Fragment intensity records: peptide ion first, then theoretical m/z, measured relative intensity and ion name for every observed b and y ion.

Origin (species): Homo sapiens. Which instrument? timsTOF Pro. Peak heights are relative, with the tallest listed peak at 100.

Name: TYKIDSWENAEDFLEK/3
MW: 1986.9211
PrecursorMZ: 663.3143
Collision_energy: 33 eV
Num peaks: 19
389.2395 100 y3
447.7214 63 b7 2+
483.2324 66 y8 2+
506.2973 73 b4
512.2427 56 b8 2+
536.3079 55 y4
569.2642 67 b9 2+
621.3243 39 b5
651.3348 68 y5
669.3041 49 b11 2+
708.3563 64 b6
780.3774 56 y6
851.4146 35 y7
862.4123 6 y14 2+
894.4356 15 b7
965.4575 24 y8
1023.4782 42 b8
1094.5000 39 y9
1337.6008 19 b11

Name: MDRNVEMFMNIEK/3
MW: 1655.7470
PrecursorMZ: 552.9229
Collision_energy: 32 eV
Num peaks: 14
276.1554 65 y2
373.1685 100 b6 2+
389.2395 54 y3
403.1758 52 b3
503.2824 53 y4
512.2230 99 b8 2+
517.2188 85 b4
616.2872 74 b5
634.3229 42 y5
745.3298 55 b6
781.3913 66 y6
876.3702 42 b7
912.4318 84 y7
1023.4387 37 b8

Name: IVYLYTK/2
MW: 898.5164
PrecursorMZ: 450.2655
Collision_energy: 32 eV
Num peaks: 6
248.1605 41 y2
376.2231 43 b3
411.2238 100 y3
524.3079 61 y4
687.3712 76 y5
786.4396 19 y6

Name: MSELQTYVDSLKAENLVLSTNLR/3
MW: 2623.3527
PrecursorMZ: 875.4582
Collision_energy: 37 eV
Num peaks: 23
348.1224 100 b3
461.2065 43 b4
589.2650 31 b5
590.3256 68 y5
615.3461 63 y11 2+
679.3936 44 y12 2+
690.3127 57 b6
703.4097 47 y6
733.8634 83 b13 2+
735.9355 14 y13 2+
836.9650 40 y15 2+
853.3760 39 b7
855.4062 48 b15 2+
886.4993 67 y16 2+
911.9482 62 b16 2+
915.5622 56 y8
961.4824 67 b17 2+
968.0309 44 y17 2+
1018.5547 56 y18 2+
1082.5841 47 y19 2+
1139.1261 48 y20 2+
1229.6848 6 y11
1247.1635 30 y22 2+